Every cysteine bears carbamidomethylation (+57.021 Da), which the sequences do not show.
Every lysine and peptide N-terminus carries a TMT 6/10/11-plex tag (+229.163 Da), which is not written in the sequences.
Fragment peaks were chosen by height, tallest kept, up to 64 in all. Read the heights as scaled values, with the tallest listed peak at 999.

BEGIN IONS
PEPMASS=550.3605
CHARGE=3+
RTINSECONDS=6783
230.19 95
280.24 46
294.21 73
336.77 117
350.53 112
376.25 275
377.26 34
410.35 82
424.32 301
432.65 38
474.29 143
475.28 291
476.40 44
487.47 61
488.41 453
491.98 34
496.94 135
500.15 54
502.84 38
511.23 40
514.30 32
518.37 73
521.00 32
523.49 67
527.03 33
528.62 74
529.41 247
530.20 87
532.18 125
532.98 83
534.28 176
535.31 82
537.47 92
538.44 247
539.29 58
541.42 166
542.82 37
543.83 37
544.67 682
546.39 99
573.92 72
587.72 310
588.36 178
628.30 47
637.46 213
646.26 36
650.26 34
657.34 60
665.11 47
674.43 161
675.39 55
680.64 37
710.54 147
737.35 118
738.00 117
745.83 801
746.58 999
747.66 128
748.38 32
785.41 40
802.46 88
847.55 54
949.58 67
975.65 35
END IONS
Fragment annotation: y1 at 376.25, y3 at 546.39, y4 at 674.43, y5 at 802.46, y6 at 949.58, y7++ at 532.18, b1++ at 294.21, b3 at 847.55, b3++ at 424.32, b4 at 975.65, b4++ at 488.41, b6++ at 587.72, b7++ at 637.46, y3-NH3 at 529.41, y2 or y6++ at 475.28, prec-H2O+++ at 544.67, y1 13C at 377.26, y4 13C at 675.39
Suggested sequence: KIFQQAVK
Posterior probability: 99%
PTMs: only the fixed ones | Elemental formula: C69[13C]12H136N15[15N]3O17 | Matched intensity: 40% | Bond coverage: 7 of 7 | Taxon: Rattus norvegicus | Measured neutral mass: 1648.060 Da | Order not fixed by the main ion series: none

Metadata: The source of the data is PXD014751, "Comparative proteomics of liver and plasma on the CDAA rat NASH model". Material from Rattus norvegicus was analysed. Experimental condition: strain: Han Wistar (RjHan:WI); time: 12 weeks on diet; diet: CDAA and CSAA animals mixed in one TMT plex. The digest was prepared with trypsin. Recorded with CID fragmentation (instrument: Orbitrap Fusion Lumos). Fragment m/z values are accurate only to about 0.5.